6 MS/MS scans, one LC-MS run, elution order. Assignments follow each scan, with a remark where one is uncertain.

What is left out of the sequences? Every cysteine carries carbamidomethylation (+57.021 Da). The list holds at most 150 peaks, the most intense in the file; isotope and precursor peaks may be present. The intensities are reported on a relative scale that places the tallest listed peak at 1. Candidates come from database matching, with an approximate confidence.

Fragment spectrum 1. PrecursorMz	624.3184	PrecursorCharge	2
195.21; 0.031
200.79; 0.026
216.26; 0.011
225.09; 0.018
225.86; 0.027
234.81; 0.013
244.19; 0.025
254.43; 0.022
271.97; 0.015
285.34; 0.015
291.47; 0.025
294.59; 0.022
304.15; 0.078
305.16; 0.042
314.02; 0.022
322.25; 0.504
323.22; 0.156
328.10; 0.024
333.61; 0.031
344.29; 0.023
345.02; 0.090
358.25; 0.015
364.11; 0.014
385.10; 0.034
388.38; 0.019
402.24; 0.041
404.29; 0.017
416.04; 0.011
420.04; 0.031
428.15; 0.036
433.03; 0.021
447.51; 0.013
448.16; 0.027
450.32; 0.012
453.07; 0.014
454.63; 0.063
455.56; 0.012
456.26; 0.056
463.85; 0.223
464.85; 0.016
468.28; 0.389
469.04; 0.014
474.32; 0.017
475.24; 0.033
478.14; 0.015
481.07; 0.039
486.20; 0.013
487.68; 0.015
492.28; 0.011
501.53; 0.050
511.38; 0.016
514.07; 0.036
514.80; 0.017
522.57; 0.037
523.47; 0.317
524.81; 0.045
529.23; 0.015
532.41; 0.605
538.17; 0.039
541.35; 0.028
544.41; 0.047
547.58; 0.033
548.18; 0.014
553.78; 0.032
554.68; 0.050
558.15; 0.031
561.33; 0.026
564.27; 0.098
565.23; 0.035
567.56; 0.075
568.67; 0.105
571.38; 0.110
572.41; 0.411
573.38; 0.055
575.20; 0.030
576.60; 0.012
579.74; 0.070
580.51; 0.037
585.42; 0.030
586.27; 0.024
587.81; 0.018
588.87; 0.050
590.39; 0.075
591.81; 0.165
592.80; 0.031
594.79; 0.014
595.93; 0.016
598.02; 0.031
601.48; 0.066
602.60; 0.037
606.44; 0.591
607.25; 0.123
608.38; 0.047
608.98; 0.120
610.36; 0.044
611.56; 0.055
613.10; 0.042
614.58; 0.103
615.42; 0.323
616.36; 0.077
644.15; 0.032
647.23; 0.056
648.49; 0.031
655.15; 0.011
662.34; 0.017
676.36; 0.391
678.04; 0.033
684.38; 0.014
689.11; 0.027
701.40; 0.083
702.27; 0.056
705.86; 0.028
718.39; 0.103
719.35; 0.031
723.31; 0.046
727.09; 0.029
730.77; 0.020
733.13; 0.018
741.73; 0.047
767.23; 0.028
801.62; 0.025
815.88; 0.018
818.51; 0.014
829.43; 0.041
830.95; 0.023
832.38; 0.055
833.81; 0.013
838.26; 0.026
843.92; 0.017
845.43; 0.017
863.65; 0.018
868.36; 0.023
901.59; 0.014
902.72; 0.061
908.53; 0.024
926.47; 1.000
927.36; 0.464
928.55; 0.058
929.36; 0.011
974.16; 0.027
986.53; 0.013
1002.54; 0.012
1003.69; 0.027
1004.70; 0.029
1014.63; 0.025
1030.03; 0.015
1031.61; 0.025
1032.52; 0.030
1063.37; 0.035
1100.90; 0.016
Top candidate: LAHPQEPRDNA
Estimated confidence: 99%
Bond coverage: 6 of 10; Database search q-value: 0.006; Observed mass: 1246.622 Da
What each peak is:
304.15	b3-H2O+
322.25	b3+
463.85	y8++
475.24	y4+
532.41	y9++
572.41	y5+
573.38	y5+ isotope
615.42	precursor-H2O++
676.36	b6+
701.40	y6+
829.43	y7+
908.53	y8-H2O+
926.47	y8+
927.36	y8+ isotope

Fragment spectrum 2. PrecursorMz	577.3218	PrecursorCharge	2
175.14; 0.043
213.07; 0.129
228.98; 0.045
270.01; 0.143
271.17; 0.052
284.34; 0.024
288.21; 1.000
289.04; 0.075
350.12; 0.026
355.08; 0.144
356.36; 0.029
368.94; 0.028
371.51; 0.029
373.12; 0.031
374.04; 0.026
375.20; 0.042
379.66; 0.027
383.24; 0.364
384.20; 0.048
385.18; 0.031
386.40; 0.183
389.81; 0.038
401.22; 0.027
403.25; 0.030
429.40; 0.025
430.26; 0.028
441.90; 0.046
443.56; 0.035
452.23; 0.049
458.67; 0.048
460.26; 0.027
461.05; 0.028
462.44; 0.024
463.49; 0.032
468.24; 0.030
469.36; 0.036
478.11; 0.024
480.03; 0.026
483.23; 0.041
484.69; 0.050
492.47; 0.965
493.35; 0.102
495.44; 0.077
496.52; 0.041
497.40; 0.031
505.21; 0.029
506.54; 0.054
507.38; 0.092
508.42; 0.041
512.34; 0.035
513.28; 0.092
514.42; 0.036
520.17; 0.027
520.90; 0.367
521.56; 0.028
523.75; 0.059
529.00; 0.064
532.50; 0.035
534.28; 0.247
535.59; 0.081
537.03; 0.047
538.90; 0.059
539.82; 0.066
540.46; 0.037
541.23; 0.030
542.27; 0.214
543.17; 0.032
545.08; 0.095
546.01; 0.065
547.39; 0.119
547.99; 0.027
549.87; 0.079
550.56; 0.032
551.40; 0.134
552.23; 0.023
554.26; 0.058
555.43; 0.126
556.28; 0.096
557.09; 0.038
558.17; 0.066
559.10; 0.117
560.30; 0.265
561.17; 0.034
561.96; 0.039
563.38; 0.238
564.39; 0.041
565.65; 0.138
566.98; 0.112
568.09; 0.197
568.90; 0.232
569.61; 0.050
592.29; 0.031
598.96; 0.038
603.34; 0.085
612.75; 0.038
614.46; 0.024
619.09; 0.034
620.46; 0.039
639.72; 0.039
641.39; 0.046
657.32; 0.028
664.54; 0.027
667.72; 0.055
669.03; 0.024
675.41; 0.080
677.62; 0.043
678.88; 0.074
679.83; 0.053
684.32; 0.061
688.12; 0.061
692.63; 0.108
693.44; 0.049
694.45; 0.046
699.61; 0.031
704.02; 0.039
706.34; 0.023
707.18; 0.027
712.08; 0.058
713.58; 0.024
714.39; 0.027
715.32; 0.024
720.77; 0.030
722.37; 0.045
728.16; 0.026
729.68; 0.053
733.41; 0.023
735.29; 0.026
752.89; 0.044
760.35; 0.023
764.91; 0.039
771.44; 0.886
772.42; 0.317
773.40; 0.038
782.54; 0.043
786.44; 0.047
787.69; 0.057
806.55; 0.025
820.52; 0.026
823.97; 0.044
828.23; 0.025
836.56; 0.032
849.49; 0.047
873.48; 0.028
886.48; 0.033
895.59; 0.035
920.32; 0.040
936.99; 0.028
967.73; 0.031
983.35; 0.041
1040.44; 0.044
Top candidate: IGPDPASINAAK
Estimated confidence: 60%
Observed mass: 1152.629 Da
What each peak is:
383.24	b4+
384.20	b4+ isotope
403.25	y4+
492.47	y10++
520.90	y11++
551.40	b6+
552.23	b6+ isotope
603.34	y6+
771.44	y8+
772.42	y8+ isotope
886.48	y9+

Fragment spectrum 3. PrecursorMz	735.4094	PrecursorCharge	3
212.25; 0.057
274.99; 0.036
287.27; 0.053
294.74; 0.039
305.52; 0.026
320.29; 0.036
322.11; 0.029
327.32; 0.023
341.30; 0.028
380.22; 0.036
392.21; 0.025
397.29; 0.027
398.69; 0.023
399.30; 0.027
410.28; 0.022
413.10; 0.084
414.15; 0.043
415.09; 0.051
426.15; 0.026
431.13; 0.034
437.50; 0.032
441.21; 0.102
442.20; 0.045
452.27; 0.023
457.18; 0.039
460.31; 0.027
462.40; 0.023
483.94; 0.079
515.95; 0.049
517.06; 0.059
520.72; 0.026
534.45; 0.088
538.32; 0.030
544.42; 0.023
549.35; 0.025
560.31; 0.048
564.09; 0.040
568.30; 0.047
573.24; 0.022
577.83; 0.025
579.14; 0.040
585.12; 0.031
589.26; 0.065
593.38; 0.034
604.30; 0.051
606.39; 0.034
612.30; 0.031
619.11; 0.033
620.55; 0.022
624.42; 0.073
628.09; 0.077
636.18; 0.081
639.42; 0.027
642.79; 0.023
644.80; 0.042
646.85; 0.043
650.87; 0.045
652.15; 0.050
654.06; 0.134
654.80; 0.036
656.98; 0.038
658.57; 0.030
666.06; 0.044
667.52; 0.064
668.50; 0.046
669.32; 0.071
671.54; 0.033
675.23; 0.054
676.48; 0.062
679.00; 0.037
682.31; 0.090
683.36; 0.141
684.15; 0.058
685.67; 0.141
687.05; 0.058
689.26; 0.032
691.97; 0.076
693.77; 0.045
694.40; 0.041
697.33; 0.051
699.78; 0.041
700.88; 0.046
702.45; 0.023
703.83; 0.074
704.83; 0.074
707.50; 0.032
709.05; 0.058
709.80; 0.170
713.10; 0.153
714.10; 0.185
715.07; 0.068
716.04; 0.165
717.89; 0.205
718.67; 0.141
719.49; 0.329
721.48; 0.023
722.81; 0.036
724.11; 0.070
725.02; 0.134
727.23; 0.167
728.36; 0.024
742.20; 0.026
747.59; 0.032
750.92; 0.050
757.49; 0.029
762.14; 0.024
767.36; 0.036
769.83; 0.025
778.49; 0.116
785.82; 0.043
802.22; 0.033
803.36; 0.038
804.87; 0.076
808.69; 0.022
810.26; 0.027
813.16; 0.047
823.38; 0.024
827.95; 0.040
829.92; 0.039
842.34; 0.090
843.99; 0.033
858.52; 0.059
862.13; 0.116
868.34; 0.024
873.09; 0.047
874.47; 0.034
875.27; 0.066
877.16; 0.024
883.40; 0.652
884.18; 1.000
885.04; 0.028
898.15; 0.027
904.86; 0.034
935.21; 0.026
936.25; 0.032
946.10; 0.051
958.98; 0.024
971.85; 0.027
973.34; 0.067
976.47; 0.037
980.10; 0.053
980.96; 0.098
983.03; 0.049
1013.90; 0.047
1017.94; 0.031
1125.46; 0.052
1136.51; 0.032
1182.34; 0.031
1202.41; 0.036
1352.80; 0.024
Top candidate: not identified
Observed mass: 2203.206 Da

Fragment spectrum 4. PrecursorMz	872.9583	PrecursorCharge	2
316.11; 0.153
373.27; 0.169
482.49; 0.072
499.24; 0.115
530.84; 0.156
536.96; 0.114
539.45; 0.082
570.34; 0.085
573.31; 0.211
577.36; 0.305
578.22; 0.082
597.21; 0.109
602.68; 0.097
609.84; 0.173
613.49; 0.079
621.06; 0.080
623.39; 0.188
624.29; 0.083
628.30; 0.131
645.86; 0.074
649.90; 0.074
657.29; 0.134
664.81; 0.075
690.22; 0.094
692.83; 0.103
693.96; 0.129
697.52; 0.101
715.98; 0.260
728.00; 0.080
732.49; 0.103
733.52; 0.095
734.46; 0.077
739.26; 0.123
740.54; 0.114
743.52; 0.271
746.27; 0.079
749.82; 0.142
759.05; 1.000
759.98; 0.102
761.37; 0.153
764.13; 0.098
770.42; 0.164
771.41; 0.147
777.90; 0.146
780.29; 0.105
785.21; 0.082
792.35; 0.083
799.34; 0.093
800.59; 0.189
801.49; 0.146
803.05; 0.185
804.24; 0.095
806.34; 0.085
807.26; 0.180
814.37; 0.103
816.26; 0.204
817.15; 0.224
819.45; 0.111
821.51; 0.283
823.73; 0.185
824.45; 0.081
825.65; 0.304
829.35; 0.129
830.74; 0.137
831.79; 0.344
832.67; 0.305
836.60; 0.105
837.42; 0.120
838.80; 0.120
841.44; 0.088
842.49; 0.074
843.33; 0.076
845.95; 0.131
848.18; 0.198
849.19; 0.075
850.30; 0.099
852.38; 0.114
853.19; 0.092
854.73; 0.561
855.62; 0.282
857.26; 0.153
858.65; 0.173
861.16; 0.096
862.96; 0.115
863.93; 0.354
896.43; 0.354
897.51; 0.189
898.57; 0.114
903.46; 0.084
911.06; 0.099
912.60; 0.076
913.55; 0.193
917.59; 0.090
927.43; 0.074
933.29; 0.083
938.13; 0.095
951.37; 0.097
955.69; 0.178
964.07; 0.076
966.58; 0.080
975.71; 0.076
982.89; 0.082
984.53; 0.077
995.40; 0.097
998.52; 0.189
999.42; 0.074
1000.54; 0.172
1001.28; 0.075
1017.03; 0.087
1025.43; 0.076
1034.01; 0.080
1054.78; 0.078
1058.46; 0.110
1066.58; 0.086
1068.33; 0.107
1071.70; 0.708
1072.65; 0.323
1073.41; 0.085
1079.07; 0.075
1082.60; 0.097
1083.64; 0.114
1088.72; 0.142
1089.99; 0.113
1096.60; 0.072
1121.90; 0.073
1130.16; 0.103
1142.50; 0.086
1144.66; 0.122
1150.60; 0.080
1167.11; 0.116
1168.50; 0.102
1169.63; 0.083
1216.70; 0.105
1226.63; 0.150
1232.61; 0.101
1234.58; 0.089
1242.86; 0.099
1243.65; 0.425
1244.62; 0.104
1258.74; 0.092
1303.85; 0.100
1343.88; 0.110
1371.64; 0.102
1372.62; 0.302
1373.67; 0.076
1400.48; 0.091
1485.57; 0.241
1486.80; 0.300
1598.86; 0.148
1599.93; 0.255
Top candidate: VESWGDAEAARAEILK
Estimated confidence: 98%
Bond coverage: 10 of 15; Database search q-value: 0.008; Observed mass: 1743.902 Da
What each peak is:
316.11	b3+
373.27	y3+
573.31	y5+
759.05	y14++
800.59	y7+
863.93	precursor-H2O++
927.43	b9-H2O+
998.52	b10-H2O+
999.42	b10-H2O+ isotope
1000.54	y9+
1054.78	y10-NH3+
1071.70	y10+
1072.65	y10+ isotope
1226.63	b12-NH3+ or y12-NH3+
1243.65	y12+
1244.62	y12+ isotope
1372.62	b13+
1373.67	b13+ isotope
1485.57	b14+
1598.86	b15+

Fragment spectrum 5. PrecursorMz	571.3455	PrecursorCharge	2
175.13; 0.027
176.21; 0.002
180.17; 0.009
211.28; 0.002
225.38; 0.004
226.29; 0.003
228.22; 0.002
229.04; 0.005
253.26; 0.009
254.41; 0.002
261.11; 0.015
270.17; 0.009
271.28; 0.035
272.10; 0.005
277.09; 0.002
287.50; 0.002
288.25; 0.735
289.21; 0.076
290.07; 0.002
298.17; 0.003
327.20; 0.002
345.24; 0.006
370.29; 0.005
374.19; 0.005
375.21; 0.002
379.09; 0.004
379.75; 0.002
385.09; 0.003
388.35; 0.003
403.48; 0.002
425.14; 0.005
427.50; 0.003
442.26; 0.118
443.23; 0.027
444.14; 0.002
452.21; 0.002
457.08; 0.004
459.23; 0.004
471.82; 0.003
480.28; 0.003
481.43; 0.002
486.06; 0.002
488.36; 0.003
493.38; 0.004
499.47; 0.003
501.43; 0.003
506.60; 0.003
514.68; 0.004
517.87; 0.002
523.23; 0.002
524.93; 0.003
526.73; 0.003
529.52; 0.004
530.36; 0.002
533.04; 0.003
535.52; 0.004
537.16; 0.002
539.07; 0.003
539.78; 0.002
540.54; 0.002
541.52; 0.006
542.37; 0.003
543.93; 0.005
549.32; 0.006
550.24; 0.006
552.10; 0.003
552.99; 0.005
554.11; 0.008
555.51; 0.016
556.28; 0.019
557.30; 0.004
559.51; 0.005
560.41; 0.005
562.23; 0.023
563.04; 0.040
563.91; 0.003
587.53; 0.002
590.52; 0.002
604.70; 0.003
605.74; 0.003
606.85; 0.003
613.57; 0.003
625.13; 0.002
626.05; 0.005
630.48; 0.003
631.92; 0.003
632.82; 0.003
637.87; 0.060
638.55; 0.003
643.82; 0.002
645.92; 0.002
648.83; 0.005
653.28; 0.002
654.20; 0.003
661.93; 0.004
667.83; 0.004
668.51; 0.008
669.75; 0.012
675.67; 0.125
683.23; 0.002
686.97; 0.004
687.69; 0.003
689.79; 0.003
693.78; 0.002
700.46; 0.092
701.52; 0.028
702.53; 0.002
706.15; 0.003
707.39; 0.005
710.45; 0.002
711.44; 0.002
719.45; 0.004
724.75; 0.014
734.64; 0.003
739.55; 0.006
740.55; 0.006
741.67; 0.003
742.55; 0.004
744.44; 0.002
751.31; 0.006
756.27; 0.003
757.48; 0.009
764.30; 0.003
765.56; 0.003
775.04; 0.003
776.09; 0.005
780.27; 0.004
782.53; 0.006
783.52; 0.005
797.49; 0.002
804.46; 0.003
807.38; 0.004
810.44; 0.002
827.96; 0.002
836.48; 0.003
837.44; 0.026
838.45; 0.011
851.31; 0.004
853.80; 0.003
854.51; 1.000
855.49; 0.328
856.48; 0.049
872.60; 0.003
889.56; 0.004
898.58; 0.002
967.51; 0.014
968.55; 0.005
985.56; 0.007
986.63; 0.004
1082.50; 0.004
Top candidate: RLGDLLADIR
Estimated confidence: 85%
Bond coverage: 3 of 9; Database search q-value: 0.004; Observed mass: 1140.676 Da
What each peak is:
175.13	y1+
271.28	y2-NH3+
288.25	y2+
442.26	b4+
443.23	b4+ isotope
562.23	precursor-H2O++
700.46	y6+
701.52	y6+ isotope
837.44	b8-NH3+
838.45	b8-NH3+ isotope
854.51	b8+
855.49	b8+ isotope

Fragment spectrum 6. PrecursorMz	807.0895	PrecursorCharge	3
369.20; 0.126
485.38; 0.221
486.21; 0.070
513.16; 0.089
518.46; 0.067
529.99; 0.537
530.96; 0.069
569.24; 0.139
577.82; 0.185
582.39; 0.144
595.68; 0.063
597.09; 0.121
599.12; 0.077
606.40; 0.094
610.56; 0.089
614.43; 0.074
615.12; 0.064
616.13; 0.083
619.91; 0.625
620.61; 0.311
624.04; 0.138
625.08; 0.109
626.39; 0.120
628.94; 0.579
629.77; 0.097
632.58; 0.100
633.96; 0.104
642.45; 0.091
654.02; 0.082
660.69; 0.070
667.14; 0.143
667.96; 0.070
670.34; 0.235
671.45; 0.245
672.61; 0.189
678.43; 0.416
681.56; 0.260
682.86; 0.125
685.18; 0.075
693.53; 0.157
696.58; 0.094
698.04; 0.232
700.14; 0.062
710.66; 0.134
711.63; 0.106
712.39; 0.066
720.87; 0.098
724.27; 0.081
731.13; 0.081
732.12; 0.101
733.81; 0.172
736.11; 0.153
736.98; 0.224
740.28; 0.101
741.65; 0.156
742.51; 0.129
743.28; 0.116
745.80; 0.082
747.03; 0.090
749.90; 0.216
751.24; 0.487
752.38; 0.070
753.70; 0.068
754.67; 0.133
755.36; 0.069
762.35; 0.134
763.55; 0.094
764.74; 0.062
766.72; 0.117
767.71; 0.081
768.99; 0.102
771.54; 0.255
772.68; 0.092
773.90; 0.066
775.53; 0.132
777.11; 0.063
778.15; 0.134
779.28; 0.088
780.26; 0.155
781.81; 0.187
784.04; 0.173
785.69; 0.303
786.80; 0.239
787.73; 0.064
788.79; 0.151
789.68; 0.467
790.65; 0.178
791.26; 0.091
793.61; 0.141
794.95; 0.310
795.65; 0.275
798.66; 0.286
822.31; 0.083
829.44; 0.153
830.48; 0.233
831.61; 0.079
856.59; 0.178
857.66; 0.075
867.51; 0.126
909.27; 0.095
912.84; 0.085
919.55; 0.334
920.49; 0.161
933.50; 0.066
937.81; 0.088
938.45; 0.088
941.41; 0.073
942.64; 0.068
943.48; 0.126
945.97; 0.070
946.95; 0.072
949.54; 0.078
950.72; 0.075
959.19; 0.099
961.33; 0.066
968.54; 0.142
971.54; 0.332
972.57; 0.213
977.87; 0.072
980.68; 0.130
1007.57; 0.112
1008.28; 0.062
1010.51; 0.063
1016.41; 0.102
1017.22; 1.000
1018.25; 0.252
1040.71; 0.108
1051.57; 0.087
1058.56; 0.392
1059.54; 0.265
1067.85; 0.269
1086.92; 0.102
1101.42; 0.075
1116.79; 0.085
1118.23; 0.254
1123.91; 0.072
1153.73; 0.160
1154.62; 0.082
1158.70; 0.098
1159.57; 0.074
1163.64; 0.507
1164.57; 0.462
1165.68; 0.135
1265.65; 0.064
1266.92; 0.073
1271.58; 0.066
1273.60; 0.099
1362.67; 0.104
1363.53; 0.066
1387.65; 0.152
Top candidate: IGQALHWLPFPTPCNNPAMVR
Estimated confidence: 50%
Observed mass: 2418.247 Da
What each peak is:
529.99	y9++
582.39	b10++
628.94	y11++
670.34	y6-NH3+
681.56	b12++
751.24	y13++
919.55	b8+
920.49	b8+ isotope
943.48	y8-H2O+
961.33	y8+
1008.28	b18++
1058.56	y9+
1059.54	y9+ isotope
1153.73	y20++
1163.64	b10+
1164.57	b10+ isotope

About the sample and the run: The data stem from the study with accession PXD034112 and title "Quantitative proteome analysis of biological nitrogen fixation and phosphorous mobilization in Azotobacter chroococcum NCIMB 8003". Cells washed in phosphate buffer, sonicated, proteins precipitated with 2D Clean-Up kit, resuspended in urea buffer; label-free LC-MS/MS on Orbitrap Fusion. Experimental condition: organism: Azotobacter chroococcum; strain: NCIMB 8003; material: cells. The protease used was trypsin. The measurements used Orbitrap Fusion as the mass spectrometer and CID for fragmentation. Expect fragment mass errors of up to 0.5 m/z.